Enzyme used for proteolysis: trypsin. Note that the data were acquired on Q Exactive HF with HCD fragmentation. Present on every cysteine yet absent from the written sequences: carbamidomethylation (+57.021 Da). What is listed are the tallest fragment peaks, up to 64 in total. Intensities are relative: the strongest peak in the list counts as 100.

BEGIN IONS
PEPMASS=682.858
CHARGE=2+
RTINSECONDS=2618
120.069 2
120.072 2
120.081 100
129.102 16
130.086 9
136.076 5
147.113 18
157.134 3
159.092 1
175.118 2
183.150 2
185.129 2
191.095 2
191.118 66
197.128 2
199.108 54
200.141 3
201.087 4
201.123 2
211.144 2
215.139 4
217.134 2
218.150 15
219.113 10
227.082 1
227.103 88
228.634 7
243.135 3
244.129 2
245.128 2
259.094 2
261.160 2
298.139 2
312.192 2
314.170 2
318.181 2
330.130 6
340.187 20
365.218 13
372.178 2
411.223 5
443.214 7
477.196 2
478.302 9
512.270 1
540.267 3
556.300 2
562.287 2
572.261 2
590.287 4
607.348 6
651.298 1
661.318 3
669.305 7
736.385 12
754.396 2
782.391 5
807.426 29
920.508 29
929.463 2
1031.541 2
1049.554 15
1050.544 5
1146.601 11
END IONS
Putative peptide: AFPEIAEELFAK, probability 99%
Modified residues: none
Calculated mass: 1363.7024 Da
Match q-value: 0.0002
Interpreted peaks: {"120.081": "imm F", "227.103": "internal-PE", "191.118": "a2", "199.108": "internal-PE-28", "807.426": "y7", "920.508": "y8", "340.187": "internal-PEI", "147.113": "y1", "129.102": "y1-18", "1049.554": "y9", "218.150": "y2", "365.218": "y3", "736.385": "y6", "1146.601": "y10", "219.113": "b2", "130.086": "y1-17", "478.302": "y4", "443.214": "internal-EIAE", "669.305": "internal-PEIAEE", "607.348": "y5", "330.130": "internal-AEE", "411.223": "internal-PEIA", "201.087": "internal-AE", "215.139": "internal-EI-28", "540.267": "internal-PEIAE", "243.135": "internal-EI", "200.141": "y2-18", "157.134": "internal-IA-28", "1031.541": "y9-18", "261.160": "internal-LF", "259.094": "internal-EE", "185.129": "internal-IA", "201.123": "y2-17", "217.134": "internal-FP-28", "372.178": "internal-EEL", "245.128": "internal-FP", "314.170": "internal-EIA"}